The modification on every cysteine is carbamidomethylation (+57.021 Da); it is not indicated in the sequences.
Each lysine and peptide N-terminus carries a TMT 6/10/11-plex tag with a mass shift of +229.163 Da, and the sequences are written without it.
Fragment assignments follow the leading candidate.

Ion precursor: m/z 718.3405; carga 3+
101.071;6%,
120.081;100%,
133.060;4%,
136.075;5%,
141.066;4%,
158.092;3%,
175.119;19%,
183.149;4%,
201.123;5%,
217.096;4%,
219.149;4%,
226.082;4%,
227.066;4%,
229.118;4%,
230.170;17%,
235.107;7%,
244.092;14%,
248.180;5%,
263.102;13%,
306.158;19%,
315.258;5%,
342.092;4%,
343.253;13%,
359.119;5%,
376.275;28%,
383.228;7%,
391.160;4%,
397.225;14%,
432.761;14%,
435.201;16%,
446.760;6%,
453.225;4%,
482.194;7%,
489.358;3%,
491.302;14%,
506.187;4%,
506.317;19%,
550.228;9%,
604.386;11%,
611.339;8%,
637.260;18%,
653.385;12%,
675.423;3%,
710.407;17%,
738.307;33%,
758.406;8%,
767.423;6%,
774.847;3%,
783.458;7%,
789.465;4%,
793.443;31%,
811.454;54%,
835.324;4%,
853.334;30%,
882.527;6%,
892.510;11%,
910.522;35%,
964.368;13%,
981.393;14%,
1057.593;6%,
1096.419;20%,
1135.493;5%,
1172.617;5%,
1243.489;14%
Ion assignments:
120.081: imm F
811.454: b5
910.522: b6
738.307: y6
793.443: b5-H2O
853.334: y7
1096.419: y9
306.158: y2
175.119: y1
506.317: b2
637.260: y5
230.170: tag ion
710.407: b4
435.201: y3
1243.489: y10
244.092: int(DQ)
981.393: y8
263.102: int(FD)
343.253: b1
964.368: y8-NH3
653.385: b3
892.510: b6-H2O
550.228: y4
482.194: y8-H2O++
235.107: int(FD-CO)
783.458: a5
1057.593: b7
101.071: imm Q
882.527: a6
359.119: int(DQD)
201.123: int(TV)
136.075: imm Y
1172.617: b8
315.258: a1
391.160: int(FDQ)
835.324: y7-H2O
506.187: int(FDQD)
158.092: y1-NH3
Peptide matches:
  IYFGTVFDQDTSDEMR (99%)
Modified residues: only the fixed ones; Mass error: +0.5 ppm; Bonds covered: 15 of 15; Source protein: Cell division protein FtsZ (ftsZ, A0A6P1ZMH0); Residues: 293-308; Taxon: Oceanidesulfovibrio marinus; Order taken from the database: none

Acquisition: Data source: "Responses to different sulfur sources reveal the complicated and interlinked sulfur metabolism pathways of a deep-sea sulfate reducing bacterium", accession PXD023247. Origin (species): Oceanidesulfovibrio marinus. Sample details: run type: fraction series; strain: CS1; material: cells. Digested with trypsin. Tandem mass spectra were obtained on Q Exactive Plus by means of HCD fragmentation.